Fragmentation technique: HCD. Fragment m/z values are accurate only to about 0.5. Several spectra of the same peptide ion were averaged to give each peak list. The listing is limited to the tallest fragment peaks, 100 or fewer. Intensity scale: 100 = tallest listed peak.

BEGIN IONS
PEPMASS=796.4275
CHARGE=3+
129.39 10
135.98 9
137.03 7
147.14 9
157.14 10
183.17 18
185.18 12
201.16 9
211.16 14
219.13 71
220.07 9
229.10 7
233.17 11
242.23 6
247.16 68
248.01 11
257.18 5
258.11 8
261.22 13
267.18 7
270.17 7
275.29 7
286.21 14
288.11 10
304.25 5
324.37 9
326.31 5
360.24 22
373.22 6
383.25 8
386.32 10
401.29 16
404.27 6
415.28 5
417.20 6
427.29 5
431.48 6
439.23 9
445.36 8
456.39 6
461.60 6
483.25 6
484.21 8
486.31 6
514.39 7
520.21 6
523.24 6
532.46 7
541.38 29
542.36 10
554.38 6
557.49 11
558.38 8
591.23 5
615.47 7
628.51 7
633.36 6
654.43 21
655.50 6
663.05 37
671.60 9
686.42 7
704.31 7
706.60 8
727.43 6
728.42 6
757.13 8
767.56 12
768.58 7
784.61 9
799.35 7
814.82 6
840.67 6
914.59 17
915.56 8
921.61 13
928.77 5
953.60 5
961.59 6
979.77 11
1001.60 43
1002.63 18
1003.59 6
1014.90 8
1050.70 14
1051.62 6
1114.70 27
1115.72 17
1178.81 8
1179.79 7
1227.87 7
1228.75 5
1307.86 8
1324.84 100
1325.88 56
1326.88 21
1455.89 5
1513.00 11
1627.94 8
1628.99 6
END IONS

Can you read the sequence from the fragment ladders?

In neutral form, the 3+ precursor at m/z 796.4275 has a mass of 2386.261 Da.

y-ion ladder, read starting at the C-terminus, from H2O plus a proton (19.018):
y1 147.14: +128.12 = K/Q
y2 275.29: +128.15 = K/Q
y3 404.27: +128.98 = E
y4 541.38: +137.11 = H
y5 654.43: +113.05 = L/I
y6 767.56: +113.13 = L/I
y7 914.59: +147.03 = F
y8 1001.60: +87.01 = S
y9 1114.70: +113.10 = L/I
y10 1227.87: +113.17 = L/I
y11 1324.84: +96.97 = P
y12 1455.89: +131.05 = M
y13 1513.00: +57.11 = G
y14 1627.94: +114.94 = D
Remainder from the last y ion to MH+: 759.33 = a gap (residues unknown)

b series, read from the N-terminus, starting from a proton (1.007):
b2 247.16: +246.15 = possibly D + M, or F + V, or M(+15.99) + V (order not shown)
b3 360.24: +113.08 = L/I
b4 431.48: +71.24 = A

The complement of y 1627.94 lies 328.86 from b 431.48: a gap (residues unknown)

Partial sequence: (246.15 Da)LA(328.86 Da)DGMPLLSFLLHE(K/Q)(K/Q). L stands for leucine or isoleucine, which have the same mass.

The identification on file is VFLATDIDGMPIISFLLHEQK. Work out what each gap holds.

VF accounts for the 246.15 gap (calc. 246.137).
TDI accounts for the 328.86 gap (calc. 329.159).
Whole peptide: calculated 2386.261 Da, measured 2386.261.

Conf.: 99%
Ion assignments:
* 147.14 = y1
* 219.13 = a2
* 247.16 = b2
* 275.29 = y2
* 324.37 = b6++
* 360.24 = b3
* 386.32 = y3-H2O
* 404.27 = y3
* 431.48 = b4
* 514.39 = b5-H2O
* 541.38 = y4
* 542.36 = y4 13C
* 628.51 = b12-H2O++
* 654.43 = y5
* 655.50 = y5 13C
* 663.05 = y11++
* 757.13 = y13++
* 767.56 = y6
* 768.58 = y6 13C
* 914.59 = y7
* 915.56 = y7 13C
* 928.77 = y16++
* 1001.60 = y8
* 1002.63 = y8 13C
* 1114.70 = y9
* 1115.72 = y9 13C
* 1227.87 = y10
* 1228.75 = y10 13C
* 1324.84 = y11
* 1325.88 = y11 13C
* 1455.89 = y12
* 1513.00 = y13
* 1627.94 = y14
* 1628.99 = y14 13C